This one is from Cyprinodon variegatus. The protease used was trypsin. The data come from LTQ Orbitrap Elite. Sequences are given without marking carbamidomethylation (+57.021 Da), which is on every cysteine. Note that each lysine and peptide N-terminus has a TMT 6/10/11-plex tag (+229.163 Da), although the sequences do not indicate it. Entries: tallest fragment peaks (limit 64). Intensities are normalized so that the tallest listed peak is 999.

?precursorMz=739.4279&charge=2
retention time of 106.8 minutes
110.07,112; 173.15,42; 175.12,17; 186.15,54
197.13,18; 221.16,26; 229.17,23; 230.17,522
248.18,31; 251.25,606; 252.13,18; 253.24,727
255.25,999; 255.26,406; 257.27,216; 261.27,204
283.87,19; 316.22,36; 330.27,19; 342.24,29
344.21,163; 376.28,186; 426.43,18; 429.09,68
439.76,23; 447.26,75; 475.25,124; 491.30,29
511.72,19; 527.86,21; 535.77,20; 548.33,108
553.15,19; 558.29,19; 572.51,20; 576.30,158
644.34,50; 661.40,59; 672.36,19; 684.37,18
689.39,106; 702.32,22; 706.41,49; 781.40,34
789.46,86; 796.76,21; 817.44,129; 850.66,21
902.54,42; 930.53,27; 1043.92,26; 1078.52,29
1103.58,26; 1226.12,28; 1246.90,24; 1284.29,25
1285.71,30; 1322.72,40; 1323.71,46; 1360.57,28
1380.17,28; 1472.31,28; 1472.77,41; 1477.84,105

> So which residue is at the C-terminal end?
That is lysine (K).

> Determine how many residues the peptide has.
Residues: 9.

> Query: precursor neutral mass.
It is 1476.841 Da, since (m/z − 1.00728) × 2 gives that value.

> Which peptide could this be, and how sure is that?
  NMTLQLGDK - very strong, 99%

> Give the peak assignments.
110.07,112 none; 173.15,42 none; 175.12,17 none; 186.15,54 none
197.13,18 none; 221.16,26 none; 229.17,23 none; 230.17,522 cleaved tag
248.18,31 none; 251.25,606 none; 252.13,18 none; 253.24,727 none
255.25,999 none; 255.26,406 none; 257.27,216 none; 261.27,204 none
283.87,19 none; 316.22,36 a1+; 330.27,19 none; 342.24,29 none
344.21,163 b1+; 376.28,186 y1+; 426.43,18 none; 429.09,68 none
439.76,23 none; 447.26,75 a2+; 475.25,124 b2+; 491.30,29 y2+
511.72,19 none; 527.86,21 none; 535.77,20 none; 548.33,108 y3+
553.15,19 none; 558.29,19 b3-H2O+; 572.51,20 none; 576.30,158 b3+
644.34,50 none; 661.40,59 y4+; 672.36,19 b4-NH3+; 684.37,18 none
689.39,106 b4+; 702.32,22 none; 706.41,49 none; 781.40,34 none
789.46,86 y5+; 796.76,21 none; 817.44,129 b5+; 850.66,21 none
902.54,42 y6+; 930.53,27 b6+; 1043.92,26 none; 1078.52,29 none
1103.58,26 none; 1226.12,28 none; 1246.90,24 none; 1284.29,25 none
1285.71,30 none; 1322.72,40 none; 1323.71,46 none; 1360.57,28 none
1380.17,28 none; 1472.31,28 none; 1472.77,41 none; 1477.84,105 prec+

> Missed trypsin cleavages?
No site was missed.

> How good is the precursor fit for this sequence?
Against the calculated m/z of 739.4261, the error is +2.5 ppm.

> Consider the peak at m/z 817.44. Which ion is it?
The ion at m/z 817.44 is b5+, corresponding to the first 5 residues (NMTLQ), charge 1+.